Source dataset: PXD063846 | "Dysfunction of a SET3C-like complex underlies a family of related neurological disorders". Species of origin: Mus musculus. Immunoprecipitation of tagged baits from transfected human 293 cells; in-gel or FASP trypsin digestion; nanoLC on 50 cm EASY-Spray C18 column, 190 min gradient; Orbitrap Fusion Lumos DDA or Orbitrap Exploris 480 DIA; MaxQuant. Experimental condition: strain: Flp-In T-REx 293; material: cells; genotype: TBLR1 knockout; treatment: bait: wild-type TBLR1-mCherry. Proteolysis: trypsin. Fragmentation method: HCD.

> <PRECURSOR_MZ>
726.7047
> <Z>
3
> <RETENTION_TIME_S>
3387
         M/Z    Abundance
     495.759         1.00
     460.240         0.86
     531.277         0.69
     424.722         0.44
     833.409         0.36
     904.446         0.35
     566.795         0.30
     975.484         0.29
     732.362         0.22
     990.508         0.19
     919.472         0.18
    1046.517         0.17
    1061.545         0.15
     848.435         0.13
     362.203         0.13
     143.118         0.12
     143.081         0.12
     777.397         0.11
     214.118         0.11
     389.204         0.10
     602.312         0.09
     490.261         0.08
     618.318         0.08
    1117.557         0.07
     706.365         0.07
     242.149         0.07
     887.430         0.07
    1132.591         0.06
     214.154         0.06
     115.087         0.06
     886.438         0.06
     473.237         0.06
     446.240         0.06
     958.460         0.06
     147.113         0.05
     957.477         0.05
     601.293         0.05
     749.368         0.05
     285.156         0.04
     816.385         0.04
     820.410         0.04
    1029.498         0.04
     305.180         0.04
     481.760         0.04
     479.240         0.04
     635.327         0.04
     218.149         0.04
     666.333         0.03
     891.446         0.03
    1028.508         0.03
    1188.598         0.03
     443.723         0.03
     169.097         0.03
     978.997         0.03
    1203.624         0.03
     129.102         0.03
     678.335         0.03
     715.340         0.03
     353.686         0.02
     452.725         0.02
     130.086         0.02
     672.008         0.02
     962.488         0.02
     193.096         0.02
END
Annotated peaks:
115.087,int. AA-CO
129.102,y(1)-H2O
130.086,y(1)-NH3
143.081,int. AA
143.118,a(1)
147.113,y(1)
214.118,int. AAA
214.154,a(2)
218.149,y(2)
242.149,b(2)
285.156,int. AAAA
305.180,y(3)
353.686,b(6)++
362.203,y(4)
389.204,b(7)++
424.722,b(8)++
443.723,y(9)-H2O++
452.725,y(9)++
460.240,b(9)++
473.237,y(5)-NH3
479.240,y(10)-H2O++
490.261,y(5)
495.759,b(10)++
531.277,b(11)++
566.795,b(12)++
601.293,y(6)-NH3
602.312,b(13)++
618.318,y(6)
635.327,b(5)
706.365,b(6)
715.340,y(7)-NH3
732.362,y(7)
777.397,b(7)
816.385,y(8)-NH3
833.409,y(8)
848.435,b(8)
886.438,y(9)-H2O
904.446,y(9)
919.472,b(9)
957.477,y(10)-H2O
958.460,y(10)-NH3
975.484,y(10)
990.508,b(10)
1028.508,y(11)-H2O
1029.498,y(11)-NH3
1046.517,y(11)
1061.545,b(11)
1117.557,y(12)
1132.591,b(12)
1188.598,y(13)
1203.624,b(13)
Leading candidate: (cam)-LAQQHAAAAAAAAAATNQQGSAK (prob. 55%); else another sequence or form (prob. 45%)